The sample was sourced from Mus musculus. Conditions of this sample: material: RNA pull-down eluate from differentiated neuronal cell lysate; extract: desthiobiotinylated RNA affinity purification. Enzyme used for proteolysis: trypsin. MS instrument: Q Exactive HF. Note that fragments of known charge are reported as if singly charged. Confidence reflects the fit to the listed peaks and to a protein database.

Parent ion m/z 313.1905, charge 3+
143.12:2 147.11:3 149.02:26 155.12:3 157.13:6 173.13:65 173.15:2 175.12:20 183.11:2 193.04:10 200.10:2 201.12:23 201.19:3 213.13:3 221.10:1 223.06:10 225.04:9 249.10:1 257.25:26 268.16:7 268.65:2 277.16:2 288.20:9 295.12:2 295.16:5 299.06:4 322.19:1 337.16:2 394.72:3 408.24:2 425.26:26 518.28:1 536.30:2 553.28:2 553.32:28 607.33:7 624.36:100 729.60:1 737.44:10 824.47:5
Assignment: LSLAQHLR, 99%
Mods: none
Molecular formula: C41H72N14O11
Protein match: DNA-directed RNA polymerase, mitochondrial (Polrmt, Q8BKF1)
Protein positions: 754-761
Organism: Mus musculus
Order taken from the database: none
Ions assigned:
143.12 2 unknown
147.11 3 unknown
149.02 26 unknown
155.12 3 unknown
157.13 6 unknown
173.13 65 a2
173.15 2 unknown
175.12 20 y1
183.11 2 b2-H2O
193.04 10 unknown
200.10 2 int AQ
201.12 23 b2
201.19 3 unknown
213.13 3 y3^2+
221.10 1 unknown
223.06 10 unknown
225.04 9 unknown
249.10 1 unknown
257.25 26 unknown
268.16 7 unknown
268.65 2 y4-NH3^2+
277.16 2 y4^2+
288.20 9 y2
295.12 2 unknown
295.16 5 unknown
299.06 4 unknown
322.19 1 unknown
337.16 2 int AQH
394.72 3 unknown
408.24 2 y3-NH3
425.26 26 y3
518.28 1 unknown
536.30 2 y4-NH3
553.28 2 unknown
553.32 28 y4
607.33 7 y5-NH3
624.36 100 y5
729.60 1 unknown
737.44 10 y6
824.47 5 y7